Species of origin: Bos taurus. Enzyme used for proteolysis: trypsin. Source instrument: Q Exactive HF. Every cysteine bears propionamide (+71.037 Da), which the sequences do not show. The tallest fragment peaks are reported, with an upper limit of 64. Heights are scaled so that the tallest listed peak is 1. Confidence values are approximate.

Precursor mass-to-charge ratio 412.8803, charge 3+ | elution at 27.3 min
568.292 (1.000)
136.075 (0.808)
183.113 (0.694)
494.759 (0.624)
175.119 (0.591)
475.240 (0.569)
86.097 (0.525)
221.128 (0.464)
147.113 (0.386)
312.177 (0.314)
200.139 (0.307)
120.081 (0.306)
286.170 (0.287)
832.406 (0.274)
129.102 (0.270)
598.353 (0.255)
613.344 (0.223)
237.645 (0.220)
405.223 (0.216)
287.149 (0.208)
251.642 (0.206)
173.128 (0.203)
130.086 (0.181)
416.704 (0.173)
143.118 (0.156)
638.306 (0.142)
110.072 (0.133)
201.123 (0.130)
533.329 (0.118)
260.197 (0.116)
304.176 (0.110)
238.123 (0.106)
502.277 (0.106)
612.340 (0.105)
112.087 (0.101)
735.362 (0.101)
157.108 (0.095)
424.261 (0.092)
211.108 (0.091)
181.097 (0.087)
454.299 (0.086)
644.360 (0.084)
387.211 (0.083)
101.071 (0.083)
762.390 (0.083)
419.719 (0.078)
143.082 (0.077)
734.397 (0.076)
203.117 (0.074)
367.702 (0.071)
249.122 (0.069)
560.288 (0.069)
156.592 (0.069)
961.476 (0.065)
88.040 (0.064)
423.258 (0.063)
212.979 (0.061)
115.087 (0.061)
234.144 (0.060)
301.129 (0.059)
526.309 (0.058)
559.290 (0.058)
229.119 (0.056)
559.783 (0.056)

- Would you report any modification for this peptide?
  Negative.

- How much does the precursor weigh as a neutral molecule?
  1235.619 Da, obtained as 3 × (m/z − 1.00728).

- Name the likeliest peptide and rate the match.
  TFRPPYYHR
Confidence: 99%

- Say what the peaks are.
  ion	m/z
y8 2+	568.292
imm Y	136.075
y7 2+	494.759
y1	175.119
y3	475.240
a2	221.128
y2	312.177
imm F	120.081
y6	832.406
b3	405.223
b4 2+	251.642
y6 2+	416.704
y4	638.306
imm H	110.072
internal FR	304.176
y3 2+	238.123
b4	502.277
imm R-NH3	112.087
y5	735.362
y1-H2O	157.108
b3-H2O	387.211
b6	762.390
a6	734.397
b3 2+	203.117
b2	249.122
y8-NH3 2+ iso1	560.288
y2 2+	156.592
internal YH	301.129
y8-NH3 2+	559.783

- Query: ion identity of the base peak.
  The ion at m/z 568.292 is y8 2+, corresponding to the last 8 residues (FRPPYYHR), charge 2+.

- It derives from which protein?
  Homogentisate 1,2-dioxygenase (HGD, A0A3Q1N7G4), residues 395 to 403.